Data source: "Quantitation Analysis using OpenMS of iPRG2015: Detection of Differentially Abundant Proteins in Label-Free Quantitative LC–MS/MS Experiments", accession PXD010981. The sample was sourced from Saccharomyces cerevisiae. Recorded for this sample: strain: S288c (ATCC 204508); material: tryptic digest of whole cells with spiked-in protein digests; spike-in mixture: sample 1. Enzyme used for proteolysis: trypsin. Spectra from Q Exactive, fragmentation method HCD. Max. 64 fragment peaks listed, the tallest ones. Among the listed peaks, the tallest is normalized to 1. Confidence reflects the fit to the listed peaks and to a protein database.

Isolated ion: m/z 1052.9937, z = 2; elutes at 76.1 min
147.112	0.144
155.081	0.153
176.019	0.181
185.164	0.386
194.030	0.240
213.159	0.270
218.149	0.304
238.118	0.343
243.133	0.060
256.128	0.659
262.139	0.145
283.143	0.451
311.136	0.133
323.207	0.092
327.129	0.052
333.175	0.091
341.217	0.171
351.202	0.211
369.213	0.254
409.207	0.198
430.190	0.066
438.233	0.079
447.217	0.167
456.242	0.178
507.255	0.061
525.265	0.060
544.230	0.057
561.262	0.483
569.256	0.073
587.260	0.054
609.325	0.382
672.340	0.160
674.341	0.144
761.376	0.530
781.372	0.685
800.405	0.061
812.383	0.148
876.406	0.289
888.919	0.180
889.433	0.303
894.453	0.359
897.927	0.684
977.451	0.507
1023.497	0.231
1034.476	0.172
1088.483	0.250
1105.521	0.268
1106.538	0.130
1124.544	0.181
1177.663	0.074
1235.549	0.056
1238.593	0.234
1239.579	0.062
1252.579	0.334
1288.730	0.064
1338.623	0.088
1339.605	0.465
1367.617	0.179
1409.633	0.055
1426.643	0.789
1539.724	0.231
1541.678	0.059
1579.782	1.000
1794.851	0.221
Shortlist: {"FYPGTLSSFQTDSINNDAK": "firm, 99%"}
Calculated monoisotopic mass: 2103.9749 Da | Precursor error: -1.0 ppm | Share of listed intensity explained: 56% | Bonds covered: 15 of 18 | Protein match: Pheromone alpha factor receptor (STE2, D6VTK4) | Position in protein: 319-337 | Protein's organism: Saccharomyces cerevisiae | Measured neutral mass: 2103.973 Da | Order not shown by the fragments: F1-Y2, P3-T5
Annotated peaks:
y1	147.112
y2	218.149
y3	333.175
y4	447.217
y5	561.262
y6	674.341
y7	761.376
y8	876.406
y9	977.451
y10	1105.521
y11	1252.579
y12	1339.605
y13	1426.643
y14	1539.724
y17	1794.851
y17 2+	897.927
b2	311.136
y4-NH3	430.190
y5-NH3	544.230
y10-NH3	1088.483
y11-NH3	1235.549
y13-NH3	1409.633
y15-NH3 2+	812.383
y17-H2O 2+	888.919
a2	283.143
int. PG	155.081
int. PGT-H2O	238.118
int. PGT	256.128
int. PGTL	369.213
int. PGTLS	456.242